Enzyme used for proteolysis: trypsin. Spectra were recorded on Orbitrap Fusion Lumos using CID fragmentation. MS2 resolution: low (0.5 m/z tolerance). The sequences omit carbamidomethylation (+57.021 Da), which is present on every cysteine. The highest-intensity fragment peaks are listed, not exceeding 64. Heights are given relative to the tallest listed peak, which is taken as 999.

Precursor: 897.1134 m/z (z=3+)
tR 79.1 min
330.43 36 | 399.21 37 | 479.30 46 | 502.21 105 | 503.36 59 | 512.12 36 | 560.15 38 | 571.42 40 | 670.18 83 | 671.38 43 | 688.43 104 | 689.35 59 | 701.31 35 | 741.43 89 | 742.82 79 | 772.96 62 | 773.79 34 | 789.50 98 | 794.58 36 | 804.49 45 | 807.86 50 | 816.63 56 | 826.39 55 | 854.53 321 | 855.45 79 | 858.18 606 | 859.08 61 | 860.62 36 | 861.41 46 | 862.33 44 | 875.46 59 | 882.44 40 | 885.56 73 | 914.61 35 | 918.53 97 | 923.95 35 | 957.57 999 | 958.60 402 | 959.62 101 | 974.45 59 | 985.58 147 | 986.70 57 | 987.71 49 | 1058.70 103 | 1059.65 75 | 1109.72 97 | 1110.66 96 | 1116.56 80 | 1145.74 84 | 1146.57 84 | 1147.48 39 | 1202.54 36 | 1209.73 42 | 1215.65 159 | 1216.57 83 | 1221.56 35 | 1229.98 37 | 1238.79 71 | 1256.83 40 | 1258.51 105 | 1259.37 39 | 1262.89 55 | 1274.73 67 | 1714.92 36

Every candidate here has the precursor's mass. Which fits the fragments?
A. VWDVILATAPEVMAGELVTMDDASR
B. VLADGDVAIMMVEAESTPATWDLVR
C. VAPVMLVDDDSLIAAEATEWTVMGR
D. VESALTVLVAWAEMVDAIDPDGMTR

The answer is B.

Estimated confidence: confident
Assignments: {"y(4)+": 502.21, "y(5)+ +W": 688.43, "y(6)+ +T": 789.50, "y(7)+ +A": 860.62, "y(8)+ +P": 957.57, "y(8)++": 479.30, "y(9)+ +T": 1058.70, "y(10)+ +S": 1145.74, "y(11)+ +E": 1274.73, "y(16)++": 918.53, "b(4)+": 399.21, "b(6)+ +GD": 571.42, "b(8)+ +VA": 741.43, "b(9)+ +I": 854.53, "b(10)+ +M": 985.58, "b(11)+ +M": 1116.56, "b(12)+ +V": 1215.65, "b(15)++ +EAE": 772.96, "b(16)++ +S": 816.63, "b(24)++": 1258.51, "b(17)-H2O+": 1714.92, "b(17)-H2O++": 858.18, "y(5)+ isotope": 689.35, "b(9)+ isotope": 855.45, "y(8)+ isotope": 958.60, "b(10)+ isotope": 986.70, "y(9)+ isotope": 1059.65, "b(12)+ isotope": 1216.57}